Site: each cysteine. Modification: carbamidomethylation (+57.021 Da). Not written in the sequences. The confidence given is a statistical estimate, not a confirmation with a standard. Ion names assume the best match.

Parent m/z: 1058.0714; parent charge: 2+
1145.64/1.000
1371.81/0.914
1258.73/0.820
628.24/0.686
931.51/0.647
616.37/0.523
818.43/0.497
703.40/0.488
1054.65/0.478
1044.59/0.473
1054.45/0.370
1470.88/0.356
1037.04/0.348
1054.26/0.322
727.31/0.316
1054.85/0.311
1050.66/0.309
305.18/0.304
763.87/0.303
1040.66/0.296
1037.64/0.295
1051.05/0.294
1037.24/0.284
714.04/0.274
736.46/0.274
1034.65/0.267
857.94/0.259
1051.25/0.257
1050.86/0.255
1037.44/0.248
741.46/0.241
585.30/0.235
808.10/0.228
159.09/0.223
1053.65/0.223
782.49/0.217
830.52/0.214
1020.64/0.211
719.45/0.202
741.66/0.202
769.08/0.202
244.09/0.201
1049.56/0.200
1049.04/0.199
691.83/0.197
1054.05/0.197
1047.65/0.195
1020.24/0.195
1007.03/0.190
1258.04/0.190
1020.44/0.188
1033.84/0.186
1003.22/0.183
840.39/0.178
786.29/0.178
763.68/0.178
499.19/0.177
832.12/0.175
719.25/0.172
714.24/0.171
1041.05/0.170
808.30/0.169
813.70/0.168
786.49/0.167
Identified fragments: 305.18 = y3 +ASK; 616.37 = y6 +PTI; 703.40 = y7 +S; 818.43 = y8 +D; 931.51 = y9 +L; 1044.59 = y10 +L; 1145.64 = y11 +T; 1258.73 = y12 +L; 1371.81 = y13 +L; 1470.88 = y14 +V; 499.19 = b4-NH3; 628.24 = b5-NH3; 727.31 = b6-NH3; 840.39 = b7-NH3; 1049.56 = p-NH3²⁺; 244.09 = int NE; 159.09 = immonium W
Interpretation: QSWNEVLLTLLDSPTIASK [very strong]
Modifications: none
Explained intensity: 42%
Protein match: Phosphoribosylformylglycinamidine synthase subunit PurL (purL, P72644)
Measured neutral mass: 2114.128 Da
Order taken from the database: Q1-E5, P14-I16, A17-K19

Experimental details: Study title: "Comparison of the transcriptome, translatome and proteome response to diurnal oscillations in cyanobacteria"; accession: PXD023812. The sample derives from Synechocystis sp. PCC 6803 substr. GT-I. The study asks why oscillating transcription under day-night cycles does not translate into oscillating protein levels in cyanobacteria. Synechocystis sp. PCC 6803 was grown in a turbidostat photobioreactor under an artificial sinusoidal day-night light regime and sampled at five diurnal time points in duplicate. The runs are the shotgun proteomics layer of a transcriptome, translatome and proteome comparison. Sample details: strain: PCC 6803 substrain GT-I; material: cells; medium: BG-11; setting: turbidostat photobioreactor, artificial day-night light regime, 7% CO2. Digestion: trypsin. Precursors were fragmented using HCD; instrument: Q Exactive HF.